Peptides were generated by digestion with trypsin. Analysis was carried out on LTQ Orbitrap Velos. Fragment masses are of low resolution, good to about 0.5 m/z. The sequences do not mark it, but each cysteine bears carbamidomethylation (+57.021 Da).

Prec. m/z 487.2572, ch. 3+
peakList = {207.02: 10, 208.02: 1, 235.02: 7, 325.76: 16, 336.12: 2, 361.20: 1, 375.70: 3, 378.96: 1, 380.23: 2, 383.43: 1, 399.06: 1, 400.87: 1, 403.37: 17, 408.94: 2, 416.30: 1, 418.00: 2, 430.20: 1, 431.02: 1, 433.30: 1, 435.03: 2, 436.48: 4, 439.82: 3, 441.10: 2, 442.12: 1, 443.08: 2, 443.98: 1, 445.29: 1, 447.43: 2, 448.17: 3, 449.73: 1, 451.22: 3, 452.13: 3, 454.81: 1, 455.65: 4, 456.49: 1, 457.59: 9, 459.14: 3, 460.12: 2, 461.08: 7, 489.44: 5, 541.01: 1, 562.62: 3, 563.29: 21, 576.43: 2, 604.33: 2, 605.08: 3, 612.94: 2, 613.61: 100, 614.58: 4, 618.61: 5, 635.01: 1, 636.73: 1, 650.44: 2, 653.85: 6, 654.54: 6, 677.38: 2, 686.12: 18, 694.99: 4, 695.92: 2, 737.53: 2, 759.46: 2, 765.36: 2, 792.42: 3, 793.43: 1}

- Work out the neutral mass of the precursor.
  Subtract 1.00728 from the m/z and multiply the result by 3: 1458.750 Da.

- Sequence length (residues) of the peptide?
  A total of 12 residues.

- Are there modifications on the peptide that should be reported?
  No reportable modification.

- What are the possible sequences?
  AYTFVIDFNNKK - 99%

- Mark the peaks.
  m/z 325.76: y5++
m/z 439.82: y7++
m/z 489.44: y8++
m/z 563.29: y9++
m/z 613.61: y10++
m/z 694.99: y11++
m/z 235.02: b2+
m/z 336.12: b3+
m/z 403.37: y10-H2O+++
m/z 686.12: y11-H2O++
m/z 457.59: y11-H2O+++
m/z 792.42: b7-H2O+
m/z 207.02: a2+
m/z 793.43: b7-H2O+ M+1